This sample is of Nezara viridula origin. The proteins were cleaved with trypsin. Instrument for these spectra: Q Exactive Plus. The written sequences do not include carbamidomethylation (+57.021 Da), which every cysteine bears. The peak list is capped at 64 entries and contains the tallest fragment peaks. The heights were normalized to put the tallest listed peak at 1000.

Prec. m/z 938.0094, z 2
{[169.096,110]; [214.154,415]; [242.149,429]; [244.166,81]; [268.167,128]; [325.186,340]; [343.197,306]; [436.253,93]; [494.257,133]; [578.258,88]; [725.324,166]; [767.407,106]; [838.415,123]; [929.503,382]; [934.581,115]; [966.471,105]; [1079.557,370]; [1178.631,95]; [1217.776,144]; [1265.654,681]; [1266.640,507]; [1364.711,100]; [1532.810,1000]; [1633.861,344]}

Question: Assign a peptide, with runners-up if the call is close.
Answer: QITPAVSVLQLFCSSPK
How sure: 99%

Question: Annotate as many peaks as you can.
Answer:
mz,ion
244.166,y2
578.258,y5
725.324,y6
838.415,y7
966.471,y8
1079.557,y9
1178.631,y10
1265.654,y11
1364.711,y12
1532.810,y14
1633.861,y15
242.149,b2
343.197,b3
325.186,b3-18
494.257,b5-17
214.154,a2
929.503,p-17^2
169.096,int PA
268.167,int PAV

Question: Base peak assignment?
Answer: m/z 1532.810, ion y14, the last 14 residues (PAVSVLQLFCSSPK), charge 1+.

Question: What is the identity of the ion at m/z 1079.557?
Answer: m/z 1079.557 represents y9, namely the last 9 residues (LQLFCSSPK), charge 1+.

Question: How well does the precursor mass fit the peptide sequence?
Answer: With a calculated m/z of 938.0059, the error comes to +3.8 ppm.

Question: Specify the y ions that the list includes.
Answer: y2, y5, y6, y7, y8, y9, y10, y11, y12, y14 and y15.